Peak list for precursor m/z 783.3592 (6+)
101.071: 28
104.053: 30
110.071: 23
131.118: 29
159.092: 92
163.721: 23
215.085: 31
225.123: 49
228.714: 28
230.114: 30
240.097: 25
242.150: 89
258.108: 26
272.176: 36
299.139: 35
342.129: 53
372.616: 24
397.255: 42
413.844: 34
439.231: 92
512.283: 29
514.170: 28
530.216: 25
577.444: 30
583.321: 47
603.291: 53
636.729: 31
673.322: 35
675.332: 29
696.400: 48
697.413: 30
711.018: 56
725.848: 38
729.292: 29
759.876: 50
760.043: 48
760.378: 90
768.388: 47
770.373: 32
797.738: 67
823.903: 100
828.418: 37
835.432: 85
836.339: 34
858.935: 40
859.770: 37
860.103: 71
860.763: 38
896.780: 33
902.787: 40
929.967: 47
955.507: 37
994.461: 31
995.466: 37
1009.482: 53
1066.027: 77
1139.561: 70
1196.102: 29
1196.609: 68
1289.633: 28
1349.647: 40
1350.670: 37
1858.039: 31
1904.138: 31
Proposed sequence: LQSEC[Carbamidomethyl]HPDTC[Carbamidomethyl]TQMTATEQWIFLC[Carbamidomethyl]AAHKTPKEC[Carbamidomethyl]PAIDYTR
P(correct): 90%
Modifications: carbamidomethylation on C5, carbamidomethylation on C10, carbamidomethylation on C23 and carbamidomethylation on C32; Chemical formula: C200H308N56O65S5; Calculated monoisotopic mass: 4694.1121 Da; Mass error: -0.1 ppm; Matched intensity: 54%; Cleavages seen: 12 of 38; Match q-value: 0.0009; Taxon: Homo sapiens; Observed mass: 4694.112 Da
Ions assigned: y3 at 439.231 | y7 at 835.432 | y8 at 995.466 | y11 at 1349.647 | y11^2 at 675.332 | y12^2 at 725.848 | y17^2 at 1009.482 | y17^3 at 673.322 | y18^2 at 1066.027 | y18^3 at 711.018 | y19^2 at 1139.561 | y19^3 at 760.043 | y20^2 at 1196.102 | y20^3 at 797.738 | y21^3 at 859.770 | b2 at 242.150 | b12^2 at 729.292 | b2-NH3 at 225.123 | b14-H2O^2 at 836.339 | int. TQ at 230.114 | int. EQ-H2O at 240.097 | int. EQ at 258.108 | int. SEC[Carbamidomethyl]H at 514.170 | Imm-Q at 101.071 | Imm-M at 104.053 | Imm-H at 110.071 | Imm-W at 159.092 | y19^3 isotope at 760.378 | y21^3 isotope at 860.103 | y20^2 isotope at 1196.609

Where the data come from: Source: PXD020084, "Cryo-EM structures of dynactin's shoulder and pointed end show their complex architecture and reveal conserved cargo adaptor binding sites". The sample was prepared from Homo sapiens. Structural study of the dynactin complex combining cryo-EM with crosslinking mass spectrometry to build models of the shoulder and pointed end. Purified dynactin was crosslinked with BS3, digested, and crosslinked peptides were enriched by strong cation exchange and size exclusion chromatography fractionation before LC-MS/MS; crosslinks support subunit assignment. Recorded for this sample: run type: fraction series; material: purified dynactin complex from brain; treatment: BS3 crosslinking; dose: 1.5 mM BS3; time: 2 hours crosslinking at 4 °C; extract: strong cation exchange crosslink enrichment; fraction: SCX fractions 20-21. The protein sample was treated with trypsin for digestion. The peptides were measured on Orbitrap Fusion Lumos.